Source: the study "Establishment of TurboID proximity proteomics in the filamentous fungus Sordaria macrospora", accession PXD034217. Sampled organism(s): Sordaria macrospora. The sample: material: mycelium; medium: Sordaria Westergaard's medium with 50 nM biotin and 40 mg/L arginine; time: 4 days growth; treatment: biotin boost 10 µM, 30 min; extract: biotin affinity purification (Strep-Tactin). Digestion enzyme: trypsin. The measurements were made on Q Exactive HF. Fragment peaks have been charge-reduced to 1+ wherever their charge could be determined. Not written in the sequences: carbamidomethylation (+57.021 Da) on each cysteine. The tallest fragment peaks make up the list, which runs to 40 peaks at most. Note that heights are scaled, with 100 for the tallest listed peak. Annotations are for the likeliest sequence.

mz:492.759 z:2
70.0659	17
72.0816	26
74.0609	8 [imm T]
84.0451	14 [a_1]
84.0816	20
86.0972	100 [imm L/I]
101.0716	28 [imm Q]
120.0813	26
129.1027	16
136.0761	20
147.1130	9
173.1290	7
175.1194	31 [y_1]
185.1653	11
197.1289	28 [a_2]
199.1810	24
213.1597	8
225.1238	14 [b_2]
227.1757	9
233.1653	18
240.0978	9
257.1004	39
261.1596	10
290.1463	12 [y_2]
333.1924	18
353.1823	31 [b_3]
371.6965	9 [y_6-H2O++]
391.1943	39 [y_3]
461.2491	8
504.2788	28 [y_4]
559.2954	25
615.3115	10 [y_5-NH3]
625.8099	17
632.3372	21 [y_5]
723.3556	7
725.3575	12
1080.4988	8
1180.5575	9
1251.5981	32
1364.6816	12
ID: [Gln->pyro-Glu]-QLQQLTDR - 99%
Modifications: cyclisation to pyroglutamate on the N-terminus; Chemical formula: C41H69N13O15; Monoisotopic mass: 983.5036 Da; Intensity explained: 47%; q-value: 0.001; Protein: Actin cytoskeleton-regulatory complex protein PAN1 (SMACR_05347, A0A8S8ZSI4); Species: Sordaria macrospora